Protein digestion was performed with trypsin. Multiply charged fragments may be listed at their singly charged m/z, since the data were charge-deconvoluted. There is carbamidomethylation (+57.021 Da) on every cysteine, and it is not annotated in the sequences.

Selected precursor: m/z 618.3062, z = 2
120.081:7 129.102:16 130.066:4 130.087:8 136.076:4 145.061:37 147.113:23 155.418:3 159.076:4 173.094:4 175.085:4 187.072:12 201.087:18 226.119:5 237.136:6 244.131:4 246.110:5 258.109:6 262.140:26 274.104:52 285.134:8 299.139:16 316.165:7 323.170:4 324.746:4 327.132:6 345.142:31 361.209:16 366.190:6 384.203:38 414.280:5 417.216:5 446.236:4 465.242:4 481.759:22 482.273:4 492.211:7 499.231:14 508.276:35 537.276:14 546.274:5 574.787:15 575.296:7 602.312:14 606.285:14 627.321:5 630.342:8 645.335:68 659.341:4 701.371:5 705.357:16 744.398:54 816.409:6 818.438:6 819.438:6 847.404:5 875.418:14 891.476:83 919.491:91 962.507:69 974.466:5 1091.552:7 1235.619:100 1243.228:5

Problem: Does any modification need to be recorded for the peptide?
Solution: No modification to report.

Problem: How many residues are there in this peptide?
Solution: The peptide has 11 residues.

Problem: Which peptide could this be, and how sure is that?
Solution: SGEAFVHFVDK, confident, 99%

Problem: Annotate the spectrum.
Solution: y1 +K at 147.113; y2 +D at 262.140; y3 +V at 361.209; y4 +F at 508.276; y5 +H at 645.335; y5^2 at 323.170; y6 +V at 744.398; y7 +F at 891.476; y7^2 at 446.236; y8 +A at 962.507; y8^2 at 481.759; y9 +E at 1091.552; y9^2 at 546.274; y10^2 +G at 574.787; b2 +SG at 145.061; b3 +E at 274.104; b4 +A at 345.142; b5 +F at 492.211; b8 +VHF at 875.418; b9 +V at 974.466; y1-18 at 129.102; y1-17 at 130.087; y2-18 at 244.131; y5-18 at 627.321; y9-18^2 at 537.276; b4-18 at 327.132; a3 at 246.110; a8 at 847.404; internal-GE-28 at 159.076; internal-EA-28 at 173.094; internal-GE at 187.072; internal-EA at 201.087; internal-VH at 237.136; internal-GEA at 258.109; internal-HF at 285.134; internal-FVH at 384.203; internal-HFVD at 499.231; imm. F at 120.081

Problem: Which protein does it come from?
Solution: SFRICE_000935 (SFRICE_000935, A0A2H1V9H7, Spodoptera frugiperda), residues 178 to 188; the same sequence is also encoded elsewhere (other genes: 2).